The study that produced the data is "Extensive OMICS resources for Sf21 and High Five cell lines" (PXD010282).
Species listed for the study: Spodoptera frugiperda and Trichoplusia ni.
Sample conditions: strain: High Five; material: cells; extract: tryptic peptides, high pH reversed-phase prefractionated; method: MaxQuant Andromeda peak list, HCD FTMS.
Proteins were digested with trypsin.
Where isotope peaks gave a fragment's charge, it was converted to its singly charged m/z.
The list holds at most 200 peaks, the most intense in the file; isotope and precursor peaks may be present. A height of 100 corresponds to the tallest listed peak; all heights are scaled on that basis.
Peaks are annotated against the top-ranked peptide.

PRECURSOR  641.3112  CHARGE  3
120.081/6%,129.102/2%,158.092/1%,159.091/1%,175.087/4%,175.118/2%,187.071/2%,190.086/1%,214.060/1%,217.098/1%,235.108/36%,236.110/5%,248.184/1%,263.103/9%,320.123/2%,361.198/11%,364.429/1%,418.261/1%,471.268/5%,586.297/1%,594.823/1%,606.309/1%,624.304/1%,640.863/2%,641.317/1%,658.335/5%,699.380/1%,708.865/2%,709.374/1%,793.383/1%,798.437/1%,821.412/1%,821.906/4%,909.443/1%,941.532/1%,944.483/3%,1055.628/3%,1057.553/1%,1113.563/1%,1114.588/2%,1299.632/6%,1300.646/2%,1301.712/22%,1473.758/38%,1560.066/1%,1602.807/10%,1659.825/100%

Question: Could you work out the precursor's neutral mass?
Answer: 1920.912 Da, found by subtracting 1.00728 from the m/z and multiplying the difference by 3.

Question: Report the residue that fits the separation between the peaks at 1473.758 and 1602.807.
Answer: Difference 129.049, in line with glutamate (E) (residue mass 129.043).

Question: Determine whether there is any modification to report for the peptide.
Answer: No modifications to list.

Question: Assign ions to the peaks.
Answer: 175.12 -> y1; 361.20 -> y2; 658.34 -> y5; 594.82 -> y9^2+; 1301.71 -> y10; 708.87 -> y11^2+; 1473.76 -> y12; 1602.81 -> y13; 1659.83 -> y14; 263.10 -> b2; 320.12 -> b3; 158.09 -> y1-NH3; 944.48 -> y7-NH3; 1057.55 -> y8-NH3; 586.30 -> y9-NH3^2+; 793.38 -> y13-NH3^2+; 821.41 -> y14-H2O^2+; 821.91 -> y14-NH3^2+; 235.11 -> a2; 187.07 -> internal-GE; 120.08 -> imm(F); 159.09 -> imm(W); 236.11 -> a2 iso1

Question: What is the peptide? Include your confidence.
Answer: {"DFGEGDLNIFRPAEWR": "99%"}